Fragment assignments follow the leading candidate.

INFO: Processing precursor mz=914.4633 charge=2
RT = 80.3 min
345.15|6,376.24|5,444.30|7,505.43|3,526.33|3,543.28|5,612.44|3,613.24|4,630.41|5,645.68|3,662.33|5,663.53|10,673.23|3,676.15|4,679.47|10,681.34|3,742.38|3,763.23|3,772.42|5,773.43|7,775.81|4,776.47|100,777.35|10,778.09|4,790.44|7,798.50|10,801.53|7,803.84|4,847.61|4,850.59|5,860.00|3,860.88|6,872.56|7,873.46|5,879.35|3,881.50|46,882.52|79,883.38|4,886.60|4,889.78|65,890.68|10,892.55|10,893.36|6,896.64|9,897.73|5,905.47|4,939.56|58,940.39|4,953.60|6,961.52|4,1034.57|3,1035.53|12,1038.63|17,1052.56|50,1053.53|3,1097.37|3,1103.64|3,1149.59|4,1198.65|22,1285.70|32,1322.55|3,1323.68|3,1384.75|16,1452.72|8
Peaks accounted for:
m/z 376.24: y1
m/z 505.43: y2
m/z 679.47: y4
m/z 776.47: y5
m/z 939.56: y6
m/z 1038.63: y7
m/z 1198.65: y8
m/z 1285.70: y9
m/z 1384.75: y10
m/z 345.15: b3
m/z 444.30: b4
m/z 543.28: b5
m/z 630.41: b6
m/z 790.44: b7
m/z 1052.56: b9
m/z 1149.59: b10
m/z 1323.68: b12
m/z 1452.72: b13
m/z 526.33: b5-NH3
m/z 612.44: b6-H2O
m/z 772.42: b7-H2O
m/z 773.43: b7-NH3
m/z 872.56: b8-NH3
m/z 1034.57: b9-H2O
m/z 1035.53: b9-NH3
m/z 777.35: y5 isotope
m/z 940.39: y6 isotope
m/z 1053.53: b9 isotope
Best candidate: NVMVVSC(cam)VYPSSEK(tmt) [confident]
Mods: carbamidomethylation on C7 and a TMT 6/10/11-plex tag on K14
Theoretical neutral mass: 1826.9109 Da
Precursor mass error: +0.6 ppm
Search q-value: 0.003
From protein: Serine/threonine-protein phosphatase 4 regulatory subunit 2 (PPP4R2, Q9NY27)
Measured neutral mass: 1826.912 Da
Stretches of unproven order: N1-M3

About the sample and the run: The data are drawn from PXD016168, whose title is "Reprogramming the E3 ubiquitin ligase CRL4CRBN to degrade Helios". Species: Homo sapiens. Sample conditions: run type: fraction series; strain: Jurkat; material: cells; health: T-cell acute lymphoblastic leukemia cell line; time: 4 hours; tmt channels: vehicle (DMSO) x3, ALV1 1 µM, ALV2 1 µM; fraction: 16. enzyme=trypsin. Instrument and fragmentation method: Orbitrap Fusion Lumos, CID. MS2 resolution: low (0.5 m/z tolerance).